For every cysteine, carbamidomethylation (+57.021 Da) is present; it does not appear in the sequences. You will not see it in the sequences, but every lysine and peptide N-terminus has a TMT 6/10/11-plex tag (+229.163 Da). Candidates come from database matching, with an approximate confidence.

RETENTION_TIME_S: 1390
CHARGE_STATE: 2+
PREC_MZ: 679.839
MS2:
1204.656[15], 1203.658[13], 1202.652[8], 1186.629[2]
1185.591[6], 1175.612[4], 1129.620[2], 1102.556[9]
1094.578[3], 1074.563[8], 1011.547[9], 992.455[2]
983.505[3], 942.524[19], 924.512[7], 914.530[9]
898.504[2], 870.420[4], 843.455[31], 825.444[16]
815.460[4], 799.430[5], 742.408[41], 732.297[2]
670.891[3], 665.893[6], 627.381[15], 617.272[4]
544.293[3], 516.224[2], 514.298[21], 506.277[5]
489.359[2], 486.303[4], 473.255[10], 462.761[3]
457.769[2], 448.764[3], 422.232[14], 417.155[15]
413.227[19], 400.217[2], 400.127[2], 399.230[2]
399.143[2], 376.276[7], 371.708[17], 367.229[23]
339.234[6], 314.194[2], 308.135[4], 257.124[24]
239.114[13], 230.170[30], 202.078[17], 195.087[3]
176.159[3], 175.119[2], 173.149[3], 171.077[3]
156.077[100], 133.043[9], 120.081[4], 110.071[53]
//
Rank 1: HFLDTVCTH
Reliability: 99%
Formula: C57[13C]4H92N15[15N]O17S
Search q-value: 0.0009
Neutral mass: 1357.663 Da
Specificity: one end was not made by the enzyme
Order taken from the database: none
What each peak is: 156.08 [y1], 110.07 [imm H], 742.41 [b4], 843.46 [b5], 230.17 [whole tag], 257.12 [y2], 367.23 [b1], 514.30 [b2], 942.52 [b6], 413.23 [b5-H2O²⁺], 371.71 [b4²⁺], 825.44 [b5-H2O], 627.38 [b3], 417.16 [y3], 422.23 [b5²⁺], 239.11 [y2-H2O], 133.04 [imm C(cam)], 914.53 [a6], 1102.56 [b7], 1074.56 [a7], 924.51 [b6-H2O], 339.23 [a1], 1185.59 [b8-H2O], 815.46 [a5], 617.27 [y5], 120.08 [imm F], 486.30 [a2], 462.76 [b6-H2O²⁺], 992.46 [y8], 399.14 [y3-H2O], 516.22 [y4], 732.30 [y6]

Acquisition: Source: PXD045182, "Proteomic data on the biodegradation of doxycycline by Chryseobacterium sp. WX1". The sample under study is from Chryseobacterium sp. P567. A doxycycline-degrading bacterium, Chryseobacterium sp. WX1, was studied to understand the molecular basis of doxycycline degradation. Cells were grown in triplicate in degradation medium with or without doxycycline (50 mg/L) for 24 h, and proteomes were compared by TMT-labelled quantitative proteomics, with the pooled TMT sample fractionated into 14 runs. Sample conditions: strain: WX1; material: cells; time: 24 h; medium: doxycycline degradation medium. Protein digestion was performed with trypsin. Acquisition details: instrument Orbitrap Exploris 480, fragmentation HCD.